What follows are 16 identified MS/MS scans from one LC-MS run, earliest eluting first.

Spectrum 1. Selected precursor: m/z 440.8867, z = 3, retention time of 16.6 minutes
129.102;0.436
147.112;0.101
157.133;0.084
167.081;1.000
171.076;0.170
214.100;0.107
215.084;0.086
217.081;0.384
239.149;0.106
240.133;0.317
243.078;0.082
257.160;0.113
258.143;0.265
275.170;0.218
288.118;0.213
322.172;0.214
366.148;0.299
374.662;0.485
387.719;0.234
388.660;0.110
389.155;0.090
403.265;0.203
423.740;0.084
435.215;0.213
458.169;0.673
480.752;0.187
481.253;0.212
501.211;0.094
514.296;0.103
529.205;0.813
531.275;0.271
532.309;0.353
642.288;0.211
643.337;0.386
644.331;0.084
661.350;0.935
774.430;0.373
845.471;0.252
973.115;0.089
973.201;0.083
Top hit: QMTDALEEKQK (very strong, 99%)
Molecular formula: C54H93N15O21S; Calculated monoisotopic mass: 1319.6391 Da; Share of listed intensity explained: 69%; Backbone bonds with an ion: 9 of 10; Measured neutral mass: 1319.638 Da; Residues the ladder does not order: Q1-M2
Annotated peaks:
129.102;0.436 y1-18
147.112;0.101 y1
157.133;0.084 ?
167.081;1.000 ?
171.076;0.170 ?
214.100;0.107 ?
215.084;0.086 ?
217.081;0.384 int(TD)
239.149;0.106 ?
240.133;0.317 ?
243.078;0.082 b2-17
257.160;0.113 y2-18
258.143;0.265 y2-17
275.170;0.218 y2
288.118;0.213 int(TDA)
322.172;0.214 y5-18^2+
366.148;0.299 ?
374.662;0.485 ?
387.719;0.234 y6^2+
388.660;0.110 ?
389.155;0.090 ?
403.265;0.203 y3
423.740;0.084 ?
435.215;0.213 precursor-17^3+
458.169;0.673 b4-18
480.752;0.187 y8^2+
481.253;0.212 y8^2+ 13C
501.211;0.094 ?
514.296;0.103 y4-18
529.205;0.813 b5-18
531.275;0.271 y9^2+
532.309;0.353 y4
642.288;0.211 b6-18
643.337;0.386 y5-18
644.331;0.084 ?
661.350;0.935 y5
774.430;0.373 y6
845.471;0.252 y7
973.115;0.089 ?
973.201;0.083 ?

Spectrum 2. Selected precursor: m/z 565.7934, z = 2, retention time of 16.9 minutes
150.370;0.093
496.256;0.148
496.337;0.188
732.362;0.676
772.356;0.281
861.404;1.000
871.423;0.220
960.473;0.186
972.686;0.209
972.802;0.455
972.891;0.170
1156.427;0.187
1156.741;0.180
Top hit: GLVEEQATQR (strong, 90%)
Molecular formula: C46H79N15O18; Calculated monoisotopic mass: 1129.5728 Da; Share of listed intensity explained: 47%; Backbone bonds with an ion: 3 of 9; Measured neutral mass: 1129.572 Da; Residues the ladder does not order: G1-L2, E5-R10
Annotated peaks:
150.370;0.093 ?
496.256;0.148 ?
496.337;0.188 ?
732.362;0.676 y6
772.356;0.281 ?
861.404;1.000 y7
871.423;0.220 ?
960.473;0.186 y8
972.686;0.209 ?
972.802;0.455 ?
972.891;0.170 ?
1156.427;0.187 ?
1156.741;0.180 ?

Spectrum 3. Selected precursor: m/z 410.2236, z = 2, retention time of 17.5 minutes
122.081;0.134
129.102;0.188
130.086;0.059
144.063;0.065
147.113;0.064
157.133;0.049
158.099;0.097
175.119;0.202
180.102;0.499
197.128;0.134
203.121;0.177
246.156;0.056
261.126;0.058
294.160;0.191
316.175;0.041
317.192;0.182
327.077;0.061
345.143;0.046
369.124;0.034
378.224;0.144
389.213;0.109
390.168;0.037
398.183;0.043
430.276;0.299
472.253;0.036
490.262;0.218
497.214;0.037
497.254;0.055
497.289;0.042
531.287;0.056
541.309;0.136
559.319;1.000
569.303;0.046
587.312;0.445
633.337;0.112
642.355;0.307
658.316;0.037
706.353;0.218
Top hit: LM(ox)ELAAR (very strong, 99%)
Molecular formula: C34H62N10O11S; Calculated monoisotopic mass: 818.4320 Da; Share of listed intensity explained: 49%; Backbone bonds with an ion: 6 of 6; Measured neutral mass: 818.433 Da; Residues the ladder does not order: none
Annotated peaks:
122.081;0.134 ?
129.102;0.188 ?
130.086;0.059 ?
144.063;0.065 ?
147.113;0.064 ?
157.133;0.049 ?
158.099;0.097 ?
175.119;0.202 y1
180.102;0.499 ?
197.128;0.134 b2-64
203.121;0.177 ?
246.156;0.056 y2
261.126;0.058 b2
294.160;0.191 ?
316.175;0.041 ?
317.192;0.182 y3
327.077;0.061 ?
345.143;0.046 ?
369.124;0.034 ?
378.224;0.144 precursor-64^2+
389.213;0.109 ?
390.168;0.037 b3
398.183;0.043 ?
430.276;0.299 y4
472.253;0.036 ?
490.262;0.218 ?
497.214;0.037 ?
497.254;0.055 ?
497.289;0.042 ?
531.287;0.056 ?
541.309;0.136 y5-18
559.319;1.000 y5
569.303;0.046 ?
587.312;0.445 ?
633.337;0.112 ?
642.355;0.307 y6-64
658.316;0.037 ?
706.353;0.218 y6

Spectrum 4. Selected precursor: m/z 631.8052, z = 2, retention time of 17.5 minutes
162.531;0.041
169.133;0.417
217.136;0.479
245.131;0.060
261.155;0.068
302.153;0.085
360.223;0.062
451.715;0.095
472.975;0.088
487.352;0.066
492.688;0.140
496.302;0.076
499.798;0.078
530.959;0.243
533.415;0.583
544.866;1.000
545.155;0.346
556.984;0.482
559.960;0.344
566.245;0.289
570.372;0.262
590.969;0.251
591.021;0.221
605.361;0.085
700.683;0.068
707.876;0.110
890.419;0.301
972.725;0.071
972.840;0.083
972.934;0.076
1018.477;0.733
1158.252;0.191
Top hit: IMGAGDQTEVGGK (strong, 90%)
Molecular formula: C51H87N15O20S; Calculated monoisotopic mass: 1261.5973 Da; Share of listed intensity explained: 24%; Backbone bonds with an ion: 5 of 12; Measured neutral mass: 1261.596 Da; Residues the ladder does not order: I1-M2, G5-E9, G11-K13
Annotated peaks:
162.531;0.041 ?
169.133;0.417 ?
217.136;0.479 a2
245.131;0.060 b2
261.155;0.068 y3
302.153;0.085 b3
360.223;0.062 y4
451.715;0.095 ?
472.975;0.088 ?
487.352;0.066 ?
492.688;0.140 ?
496.302;0.076 ?
499.798;0.078 ?
530.959;0.243 ?
533.415;0.583 ?
544.866;1.000 ?
545.155;0.346 ?
556.984;0.482 ?
559.960;0.344 ?
566.245;0.289 ?
570.372;0.262 ?
590.969;0.251 ?
591.021;0.221 ?
605.361;0.085 ?
700.683;0.068 ?
707.876;0.110 ?
890.419;0.301 y9
972.725;0.071 ?
972.840;0.083 ?
972.934;0.076 ?
1018.477;0.733 y11
1158.252;0.191 ?

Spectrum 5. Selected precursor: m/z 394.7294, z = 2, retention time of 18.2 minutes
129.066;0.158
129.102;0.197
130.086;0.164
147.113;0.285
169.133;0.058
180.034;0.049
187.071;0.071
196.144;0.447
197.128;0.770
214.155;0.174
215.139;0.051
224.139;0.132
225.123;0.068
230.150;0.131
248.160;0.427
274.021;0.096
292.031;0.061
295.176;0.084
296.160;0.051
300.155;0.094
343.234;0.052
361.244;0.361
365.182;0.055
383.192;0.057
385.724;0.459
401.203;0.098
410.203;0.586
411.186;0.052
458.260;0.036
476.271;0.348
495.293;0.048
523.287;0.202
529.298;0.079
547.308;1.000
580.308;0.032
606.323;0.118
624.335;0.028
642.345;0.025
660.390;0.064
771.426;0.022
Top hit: QIADLTK (very strong, 99%)
Molecular formula: C34H61N9O12; Calculated monoisotopic mass: 787.4440 Da; Share of listed intensity explained: 84%; Backbone bonds with an ion: 6 of 6; Measured neutral mass: 787.444 Da; Residues the ladder does not order: none
Annotated peaks:
129.066;0.158 ?
129.102;0.197 y1-18
130.086;0.164 y1-17
147.113;0.285 y1
169.133;0.058 ?
180.034;0.049 ?
187.071;0.071 int(AD)
196.144;0.447 ?
197.128;0.770 int(LT-18)
214.155;0.174 a2
215.139;0.051 int(LT)
224.139;0.132 b2-18
225.123;0.068 b2-17
230.150;0.131 y2-18
248.160;0.427 y2
274.021;0.096 ?
292.031;0.061 ?
295.176;0.084 b3-18
296.160;0.051 b3-17
300.155;0.094 int(IAD)
343.234;0.052 y3-18
361.244;0.361 y3
365.182;0.055 ?
383.192;0.057 ?
385.724;0.459 precursor-18^2+
401.203;0.098 int(ADLT)
410.203;0.586 b4-18
411.186;0.052 b4-17
458.260;0.036 y4-18
476.271;0.348 y4
495.293;0.048 ?
523.287;0.202 b5-18
529.298;0.079 y5-18
547.308;1.000 y5
580.308;0.032 ?
606.323;0.118 ?
624.335;0.028 b6-18
642.345;0.025 b6
660.390;0.064 y6
771.426;0.022 ?

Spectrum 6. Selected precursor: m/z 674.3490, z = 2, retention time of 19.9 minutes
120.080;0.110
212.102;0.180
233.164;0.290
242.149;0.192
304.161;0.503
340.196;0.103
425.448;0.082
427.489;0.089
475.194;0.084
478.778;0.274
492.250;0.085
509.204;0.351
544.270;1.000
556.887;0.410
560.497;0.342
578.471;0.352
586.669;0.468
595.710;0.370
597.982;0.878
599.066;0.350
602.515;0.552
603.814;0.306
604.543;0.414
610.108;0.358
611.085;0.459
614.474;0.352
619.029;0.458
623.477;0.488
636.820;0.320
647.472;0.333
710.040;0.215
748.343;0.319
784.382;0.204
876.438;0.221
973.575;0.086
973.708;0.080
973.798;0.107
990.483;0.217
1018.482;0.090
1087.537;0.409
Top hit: FLPNKTDLDER (very strong, 99%)
Molecular formula: C59H94N16O20; Calculated monoisotopic mass: 1346.6830 Da; Share of listed intensity explained: 25%; Backbone bonds with an ion: 5 of 10; Measured neutral mass: 1346.683 Da; Residues the ladder does not order: F1-L2, T6-D9, E10-R11
Annotated peaks:
120.080;0.110 F immonium
212.102;0.180 ?
233.164;0.290 a2
242.149;0.192 ?
304.161;0.503 y2
340.196;0.103 b3-18
425.448;0.082 ?
427.489;0.089 ?
475.194;0.084 ?
478.778;0.274 ?
492.250;0.085 ?
509.204;0.351 ?
544.270;1.000 y9^2+
556.887;0.410 ?
560.497;0.342 ?
578.471;0.352 ?
586.669;0.468 ?
595.710;0.370 ?
597.982;0.878 ?
599.066;0.350 ?
602.515;0.552 ?
603.814;0.306 ?
604.543;0.414 ?
610.108;0.358 ?
611.085;0.459 ?
614.474;0.352 ?
619.029;0.458 ?
623.477;0.488 ?
636.820;0.320 ?
647.472;0.333 ?
710.040;0.215 ?
748.343;0.319 y6
784.382;0.204 ?
876.438;0.221 y7
973.575;0.086 ?
973.708;0.080 ?
973.798;0.107 ?
990.483;0.217 y8
1018.482;0.090 ?
1087.537;0.409 y9

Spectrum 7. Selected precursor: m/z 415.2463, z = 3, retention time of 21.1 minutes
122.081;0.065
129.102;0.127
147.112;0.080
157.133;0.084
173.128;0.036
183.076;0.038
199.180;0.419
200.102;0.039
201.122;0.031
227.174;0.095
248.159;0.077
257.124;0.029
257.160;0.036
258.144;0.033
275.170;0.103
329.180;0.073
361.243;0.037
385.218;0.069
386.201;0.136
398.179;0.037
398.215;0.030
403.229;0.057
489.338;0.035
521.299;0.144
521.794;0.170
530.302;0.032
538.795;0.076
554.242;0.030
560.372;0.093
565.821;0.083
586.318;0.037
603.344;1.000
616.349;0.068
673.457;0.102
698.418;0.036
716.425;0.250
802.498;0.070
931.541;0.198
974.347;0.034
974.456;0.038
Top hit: LAQEELAKITK (very strong, 99%)
Molecular formula: C55H98N14O18; Calculated monoisotopic mass: 1242.7184 Da; Share of listed intensity explained: 32%; Backbone bonds with an ion: 10 of 10; Measured neutral mass: 1242.717 Da; Residues the ladder does not order: none
Annotated peaks:
122.081;0.065 ?
129.102;0.127 y1-18
147.112;0.080 y1
157.133;0.084 a2
173.128;0.036 ?
183.076;0.038 ?
199.180;0.419 ?
200.102;0.039 ?
201.122;0.031 ?
227.174;0.095 ?
248.159;0.077 y2
257.124;0.029 ?
257.160;0.036 ?
258.144;0.033 ?
275.170;0.103 ?
329.180;0.073 ?
361.243;0.037 y3
385.218;0.069 ?
386.201;0.136 ?
398.179;0.037 ?
398.215;0.030 ?
403.229;0.057 ?
489.338;0.035 y4
521.299;0.144 y9-18^2+
521.794;0.170 y9-17^2+
530.302;0.032 y9^2+
538.795;0.076 ?
554.242;0.030 b5-17
560.372;0.093 y5
565.821;0.083 y10^2+
586.318;0.037 ?
603.344;1.000 ?
616.349;0.068 ?
673.457;0.102 y6
698.418;0.036 ?
716.425;0.250 ?
802.498;0.070 y7
931.541;0.198 y8
974.347;0.034 ?
974.456;0.038 ?

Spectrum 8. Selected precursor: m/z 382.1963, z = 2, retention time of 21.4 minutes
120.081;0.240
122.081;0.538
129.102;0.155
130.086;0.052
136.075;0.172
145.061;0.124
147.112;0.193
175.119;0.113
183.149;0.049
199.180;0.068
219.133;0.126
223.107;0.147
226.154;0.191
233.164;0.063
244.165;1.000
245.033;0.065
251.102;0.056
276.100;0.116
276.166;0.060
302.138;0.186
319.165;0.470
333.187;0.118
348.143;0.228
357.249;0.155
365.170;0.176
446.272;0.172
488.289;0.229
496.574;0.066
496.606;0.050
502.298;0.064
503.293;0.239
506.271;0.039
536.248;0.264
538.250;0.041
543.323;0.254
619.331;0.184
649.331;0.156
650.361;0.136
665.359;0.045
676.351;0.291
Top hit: SGMMLPK (very strong, 99%)
Molecular formula: C32H58N8O9S2; Calculated monoisotopic mass: 762.3768 Da; Share of listed intensity explained: 38%; Backbone bonds with an ion: 6 of 6; Measured neutral mass: 762.378 Da; Residues the ladder does not order: none
Annotated peaks:
120.081;0.240 ?
122.081;0.538 ?
129.102;0.155 y1-18
130.086;0.052 y1-17
136.075;0.172 ?
145.061;0.124 b2
147.112;0.193 y1
175.119;0.113 ?
183.149;0.049 ?
199.180;0.068 ?
219.133;0.126 ?
223.107;0.147 ?
226.154;0.191 y2-18
233.164;0.063 ?
244.165;1.000 y2
245.033;0.065 ?
251.102;0.056 ?
276.100;0.116 b3
276.166;0.060 ?
302.138;0.186 ?
319.165;0.470 ?
333.187;0.118 ?
348.143;0.228 ?
357.249;0.155 y3
365.170;0.176 ?
446.272;0.172 ?
488.289;0.229 y4
496.574;0.066 ?
496.606;0.050 ?
502.298;0.064 ?
503.293;0.239 ?
506.271;0.039 ?
536.248;0.264 ?
538.250;0.041 ?
543.323;0.254 ?
619.331;0.184 y5
649.331;0.156 ?
650.361;0.136 ?
665.359;0.045 ?
676.351;0.291 y6

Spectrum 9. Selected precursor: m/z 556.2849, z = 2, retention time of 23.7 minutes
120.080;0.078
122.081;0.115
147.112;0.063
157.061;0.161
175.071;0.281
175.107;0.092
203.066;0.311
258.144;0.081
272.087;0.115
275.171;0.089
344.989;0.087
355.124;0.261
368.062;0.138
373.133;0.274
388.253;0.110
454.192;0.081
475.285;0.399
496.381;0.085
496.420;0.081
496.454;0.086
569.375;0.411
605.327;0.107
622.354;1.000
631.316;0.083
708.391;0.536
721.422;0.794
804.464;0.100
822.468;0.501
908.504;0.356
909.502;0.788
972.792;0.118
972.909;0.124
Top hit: SDSTVFSLQK (very strong, 99%)
Molecular formula: C48H78N12O18; Calculated monoisotopic mass: 1110.5557 Da; Share of listed intensity explained: 64%; Backbone bonds with an ion: 8 of 9; Measured neutral mass: 1110.555 Da; Residues the ladder does not order: S1-D2
Annotated peaks:
120.080;0.078 F immonium
122.081;0.115 ?
147.112;0.063 y1
157.061;0.161 ?
175.071;0.281 a2
175.107;0.092 ?
203.066;0.311 b2
258.144;0.081 y2-17
272.087;0.115 b3-18
275.171;0.089 y2
344.989;0.087 ?
355.124;0.261 ?
368.062;0.138 ?
373.133;0.274 b4-18
388.253;0.110 y3
454.192;0.081 ?
475.285;0.399 y4
496.381;0.085 ?
496.420;0.081 ?
496.454;0.086 ?
569.375;0.411 ?
605.327;0.107 y5-17
622.354;1.000 y5
631.316;0.083 ?
708.391;0.536 ?
721.422;0.794 y6
804.464;0.100 y7-18
822.468;0.501 y7
908.504;0.356 ?
909.502;0.788 y8
972.792;0.118 ?
972.909;0.124 ?

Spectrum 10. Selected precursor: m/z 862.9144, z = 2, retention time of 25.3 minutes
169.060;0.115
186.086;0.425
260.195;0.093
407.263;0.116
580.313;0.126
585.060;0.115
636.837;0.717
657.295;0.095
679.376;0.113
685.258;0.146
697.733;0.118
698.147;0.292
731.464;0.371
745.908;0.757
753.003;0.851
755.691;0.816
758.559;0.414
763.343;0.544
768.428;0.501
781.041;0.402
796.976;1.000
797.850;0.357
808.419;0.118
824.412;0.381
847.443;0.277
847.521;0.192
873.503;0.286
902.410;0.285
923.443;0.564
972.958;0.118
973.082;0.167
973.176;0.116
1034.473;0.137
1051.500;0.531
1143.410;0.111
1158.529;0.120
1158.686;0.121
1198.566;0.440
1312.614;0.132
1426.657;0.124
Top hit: GQLNNFQDENSAFIK (very strong, 99%)
Molecular formula: C75H113N21O26; Calculated monoisotopic mass: 1723.8166 Da; Share of listed intensity explained: 24%; Backbone bonds with an ion: 10 of 14; Measured neutral mass: 1723.814 Da; Residues the ladder does not order: G1-Q2, N10-A12, I14-K15
Annotated peaks:
169.060;0.115 b2-17
186.086;0.425 b2
260.195;0.093 y2
407.263;0.116 y3
580.313;0.126 ?
585.060;0.115 ?
636.837;0.717 ?
657.295;0.095 b6-17
679.376;0.113 y6
685.258;0.146 ?
697.733;0.118 ?
698.147;0.292 ?
731.464;0.371 ?
745.908;0.757 ?
753.003;0.851 ?
755.691;0.816 ?
758.559;0.414 ?
763.343;0.544 ?
768.428;0.501 ?
781.041;0.402 ?
796.976;1.000 ?
797.850;0.357 ?
808.419;0.118 y7
824.412;0.381 ?
847.443;0.277 ?
847.521;0.192 ?
873.503;0.286 ?
902.410;0.285 ?
923.443;0.564 y8
972.958;0.118 ?
973.082;0.167 ?
973.176;0.116 ?
1034.473;0.137 y9-17
1051.500;0.531 y9
1143.410;0.111 ?
1158.529;0.120 ?
1158.686;0.121 ?
1198.566;0.440 y10
1312.614;0.132 y11
1426.657;0.124 y12

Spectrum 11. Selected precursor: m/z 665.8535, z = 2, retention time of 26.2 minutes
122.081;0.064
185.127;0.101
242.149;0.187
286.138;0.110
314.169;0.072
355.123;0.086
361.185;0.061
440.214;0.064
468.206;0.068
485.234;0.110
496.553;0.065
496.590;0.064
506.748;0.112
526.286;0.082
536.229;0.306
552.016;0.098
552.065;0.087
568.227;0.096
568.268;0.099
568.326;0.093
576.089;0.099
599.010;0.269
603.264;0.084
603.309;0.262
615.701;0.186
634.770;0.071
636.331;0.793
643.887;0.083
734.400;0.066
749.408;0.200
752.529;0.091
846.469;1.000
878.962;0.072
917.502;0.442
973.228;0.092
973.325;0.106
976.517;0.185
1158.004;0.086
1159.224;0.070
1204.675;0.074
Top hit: GDLQAPLPSGFTK (strong, 90%)
Molecular formula: C60H95N15O19; Calculated monoisotopic mass: 1329.6929 Da; Share of listed intensity explained: 46%; Backbone bonds with an ion: 5 of 12; Measured neutral mass: 1329.692 Da; Residues the ladder does not order: G1-L3, P8-K13
Annotated peaks:
122.081;0.064 ?
185.127;0.101 ?
242.149;0.187 int(LQ)
286.138;0.110 b3
314.169;0.072 ?
355.123;0.086 ?
361.185;0.061 ?
440.214;0.064 ?
468.206;0.068 b5-17
485.234;0.110 b5
496.553;0.065 ?
496.590;0.064 ?
506.748;0.112 ?
526.286;0.082 ?
536.229;0.306 ?
552.016;0.098 ?
552.065;0.087 ?
568.227;0.096 ?
568.268;0.099 ?
568.326;0.093 ?
576.089;0.099 ?
599.010;0.269 ?
603.264;0.084 ?
603.309;0.262 ?
615.701;0.186 ?
634.770;0.071 ?
636.331;0.793 y6
643.887;0.083 ?
734.400;0.066 ?
749.408;0.200 y7
752.529;0.091 ?
846.469;1.000 y8
878.962;0.072 ?
917.502;0.442 y9
973.228;0.092 ?
973.325;0.106 ?
976.517;0.185 ?
1158.004;0.086 ?
1159.224;0.070 ?
1204.675;0.074 ?

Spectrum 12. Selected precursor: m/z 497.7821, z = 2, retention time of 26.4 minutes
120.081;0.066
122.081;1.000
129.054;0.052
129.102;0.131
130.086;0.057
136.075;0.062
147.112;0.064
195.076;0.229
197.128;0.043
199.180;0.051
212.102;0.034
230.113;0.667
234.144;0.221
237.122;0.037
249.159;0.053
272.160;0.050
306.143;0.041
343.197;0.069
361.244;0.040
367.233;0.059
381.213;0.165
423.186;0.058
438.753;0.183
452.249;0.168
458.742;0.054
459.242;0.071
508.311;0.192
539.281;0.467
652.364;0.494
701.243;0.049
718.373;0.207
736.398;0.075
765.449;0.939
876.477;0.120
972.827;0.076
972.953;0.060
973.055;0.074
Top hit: TQLLSAFSK (very strong, 99%)
Molecular formula: C45H75N11O14; Calculated monoisotopic mass: 993.5495 Da; Share of listed intensity explained: 58%; Backbone bonds with an ion: 7 of 8; Measured neutral mass: 993.550 Da; Residues the ladder does not order: T1-Q2
Annotated peaks:
120.081;0.066 F immonium
122.081;1.000 ?
129.054;0.052 ?
129.102;0.131 y1-18
130.086;0.057 y1-17
136.075;0.062 ?
147.112;0.064 y1
195.076;0.229 ?
197.128;0.043 ?
199.180;0.051 ?
212.102;0.034 b2-18
230.113;0.667 b2
234.144;0.221 y2
237.122;0.037 ?
249.159;0.053 ?
272.160;0.050 int(LSA)
306.143;0.041 int(SAF)
343.197;0.069 b3
361.244;0.040 ?
367.233;0.059 ?
381.213;0.165 y3
423.186;0.058 ?
438.753;0.183 ?
452.249;0.168 y4
458.742;0.054 ?
459.242;0.071 ?
508.311;0.192 ?
539.281;0.467 y5
652.364;0.494 y6
701.243;0.049 ?
718.373;0.207 ?
736.398;0.075 ?
765.449;0.939 y7
876.477;0.120 y8-17
972.827;0.076 ?
972.953;0.060 ?
973.055;0.074 ?

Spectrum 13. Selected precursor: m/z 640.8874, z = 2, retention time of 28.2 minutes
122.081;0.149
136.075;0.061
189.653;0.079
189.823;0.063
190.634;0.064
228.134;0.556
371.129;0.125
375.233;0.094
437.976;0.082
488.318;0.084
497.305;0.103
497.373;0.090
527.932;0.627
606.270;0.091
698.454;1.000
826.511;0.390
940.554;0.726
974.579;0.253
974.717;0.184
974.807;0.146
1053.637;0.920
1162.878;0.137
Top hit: VQINQPLISIR (very strong, 99%)
Molecular formula: C57H101N17O16; Calculated monoisotopic mass: 1279.7612 Da; Share of listed intensity explained: 63%; Backbone bonds with an ion: 6 of 10; Measured neutral mass: 1279.760 Da; Residues the ladder does not order: V1-Q2, P6-L7, S9-R11
Annotated peaks:
122.081;0.149 ?
136.075;0.061 ?
189.653;0.079 ?
189.823;0.063 ?
190.634;0.064 ?
228.134;0.556 b2
371.129;0.125 ?
375.233;0.094 y3
437.976;0.082 ?
488.318;0.084 y4
497.305;0.103 ?
497.373;0.090 ?
527.932;0.627 ?
606.270;0.091 ?
698.454;1.000 y6
826.511;0.390 y7
940.554;0.726 y8
974.579;0.253 ?
974.717;0.184 ?
974.807;0.146 ?
1053.637;0.920 y9
1162.878;0.137 ?

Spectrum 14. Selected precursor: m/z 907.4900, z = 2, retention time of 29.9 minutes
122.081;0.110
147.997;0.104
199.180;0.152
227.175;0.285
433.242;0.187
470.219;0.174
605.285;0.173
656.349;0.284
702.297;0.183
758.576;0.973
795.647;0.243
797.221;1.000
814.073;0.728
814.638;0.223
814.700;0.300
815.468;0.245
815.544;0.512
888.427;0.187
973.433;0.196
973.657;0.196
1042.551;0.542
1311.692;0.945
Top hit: LIFEPTAPVLQGDSAQK (strong, 90%)
Molecular formula: C82H132N20O26; Calculated monoisotopic mass: 1812.9622 Da; Share of listed intensity explained: 32%; Backbone bonds with an ion: 5 of 16; Measured neutral mass: 1812.965 Da; Residues the ladder does not order: F3-E4, P5-A7, P8-Q11, G12-D13, S14-K17
Annotated peaks:
122.081;0.110 ?
147.997;0.104 ?
199.180;0.152 a2
227.175;0.285 b2
433.242;0.187 y4
470.219;0.174 ?
605.285;0.173 y6
656.349;0.284 y13^2+
702.297;0.183 ?
758.576;0.973 ?
795.647;0.243 ?
797.221;1.000 ?
814.073;0.728 ?
814.638;0.223 ?
814.700;0.300 ?
815.468;0.245 ?
815.544;0.512 ?
888.427;0.187 ?
973.433;0.196 ?
973.657;0.196 ?
1042.551;0.542 y10
1311.692;0.945 y13

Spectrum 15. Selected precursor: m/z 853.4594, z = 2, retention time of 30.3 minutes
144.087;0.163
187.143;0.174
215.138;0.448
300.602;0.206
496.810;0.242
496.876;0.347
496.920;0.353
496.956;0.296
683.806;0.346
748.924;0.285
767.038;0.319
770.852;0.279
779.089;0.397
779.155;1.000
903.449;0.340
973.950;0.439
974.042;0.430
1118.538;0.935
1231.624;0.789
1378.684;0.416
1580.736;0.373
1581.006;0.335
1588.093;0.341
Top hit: TILFLNTSNSPTIER (strong, 90%)
Molecular formula: C75H124N20O25; Calculated monoisotopic mass: 1704.9046 Da; Share of listed intensity explained: 34%; Backbone bonds with an ion: 5 of 14; Measured neutral mass: 1704.904 Da; Residues the ladder does not order: T1-I2, N6-T7, S8-R15
Annotated peaks:
144.087;0.163 ?
187.143;0.174 a2
215.138;0.448 b2
300.602;0.206 ?
496.810;0.242 ?
496.876;0.347 ?
496.920;0.353 ?
496.956;0.296 ?
683.806;0.346 ?
748.924;0.285 ?
767.038;0.319 ?
770.852;0.279 ?
779.089;0.397 ?
779.155;1.000 ?
903.449;0.340 y8
973.950;0.439 ?
974.042;0.430 ?
1118.538;0.935 y10
1231.624;0.789 y11
1378.684;0.416 y12
1580.736;0.373 ?
1581.006;0.335 ?
1588.093;0.341 ?

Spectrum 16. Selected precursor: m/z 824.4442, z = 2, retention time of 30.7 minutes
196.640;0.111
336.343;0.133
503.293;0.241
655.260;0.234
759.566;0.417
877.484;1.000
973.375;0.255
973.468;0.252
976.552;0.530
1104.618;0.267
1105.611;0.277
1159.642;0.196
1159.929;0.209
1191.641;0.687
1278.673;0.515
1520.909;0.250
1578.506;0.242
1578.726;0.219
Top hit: AALNSSQVNFLQSLR (strong, 90%)
Molecular formula: C71H118N22O23; Calculated monoisotopic mass: 1646.8740 Da; Share of listed intensity explained: 54%; Backbone bonds with an ion: 6 of 14; Measured neutral mass: 1646.874 Da; Residues the ladder does not order: A1-N4, N9-L11, Q12-R15
Annotated peaks:
196.640;0.111 ?
336.343;0.133 ?
503.293;0.241 y4
655.260;0.234 ?
759.566;0.417 ?
877.484;1.000 y7
973.375;0.255 ?
973.468;0.252 ?
976.552;0.530 y8
1104.618;0.267 y9
1105.611;0.277 ?
1159.642;0.196 ?
1159.929;0.209 ?
1191.641;0.687 y10
1278.673;0.515 y11
1520.909;0.250 ?
1578.506;0.242 ?
1578.726;0.219 ?

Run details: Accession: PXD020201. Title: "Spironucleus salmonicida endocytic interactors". The sample under study is from Spironucleus salmonicida. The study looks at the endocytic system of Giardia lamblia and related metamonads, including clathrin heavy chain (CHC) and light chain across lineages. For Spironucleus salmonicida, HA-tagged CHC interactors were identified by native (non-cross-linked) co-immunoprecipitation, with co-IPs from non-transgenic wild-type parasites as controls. Recorded for this sample: extract: native anti-HA co-immunoprecipitation eluate. Peptides were generated by digestion with trypsin. Analysis was carried out on Orbitrap Fusion Lumos.